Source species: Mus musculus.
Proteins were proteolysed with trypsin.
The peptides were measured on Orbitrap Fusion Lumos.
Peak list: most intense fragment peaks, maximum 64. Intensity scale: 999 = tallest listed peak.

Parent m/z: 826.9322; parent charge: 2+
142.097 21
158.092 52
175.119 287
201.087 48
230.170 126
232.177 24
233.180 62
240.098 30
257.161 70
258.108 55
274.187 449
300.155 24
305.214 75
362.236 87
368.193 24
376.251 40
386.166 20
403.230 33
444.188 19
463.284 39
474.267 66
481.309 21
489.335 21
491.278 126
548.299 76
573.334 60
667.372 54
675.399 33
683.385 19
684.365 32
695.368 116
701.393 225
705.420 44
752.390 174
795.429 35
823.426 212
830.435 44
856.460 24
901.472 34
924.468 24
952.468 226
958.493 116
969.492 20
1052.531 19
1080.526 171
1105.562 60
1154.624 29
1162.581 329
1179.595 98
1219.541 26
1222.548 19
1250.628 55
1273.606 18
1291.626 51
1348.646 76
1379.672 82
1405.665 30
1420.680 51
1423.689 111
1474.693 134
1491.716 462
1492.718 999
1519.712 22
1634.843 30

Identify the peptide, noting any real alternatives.
[+304.2071]-GEGFGAEQVAEVR, probability 0.99

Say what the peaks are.
158.092 (y1-17) | 175.119 (y1) | 201.087 (int AE) | 240.098 (int EQ-18) | 257.161 (y2-17) | 258.108 (int EQ) | 274.187 (y2) | 300.155 (int VAE) | 305.214 (tag ion) | 362.236 (b1) | 386.166 (int GAEQ) | 403.230 (y3) | 463.284 (a2) | 474.267 (y4) | 491.278 (b2) | 548.299 (b3) | 573.334 (y5) | 667.372 (a4) | 683.385 (y6-18) | 684.365 (y6-17) | 695.368 (b4) | 701.393 (y6) | 752.390 (b5) | 795.429 (a6) | 823.426 (b6) | 830.435 (y7) | 901.472 (y8) | 924.468 (a7) | 952.468 (b7) | 958.493 (y9) | 1052.531 (a8) | 1080.526 (b8) | 1105.562 (y10) | 1162.581 (y11) | 1179.595 (b9) | 1250.628 (b10) | 1273.606 (y12-18) | 1291.626 (y12) | 1379.672 (b11)

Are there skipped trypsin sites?
None present.

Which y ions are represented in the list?
y1, y2, y3, y4, y5, y6, y7, y8, y9, y10, y11 and y12.

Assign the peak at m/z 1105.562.
At m/z 1105.562 the ion is y10, which denotes the last 10 residues (FGAEQVAEVR), charge 1+.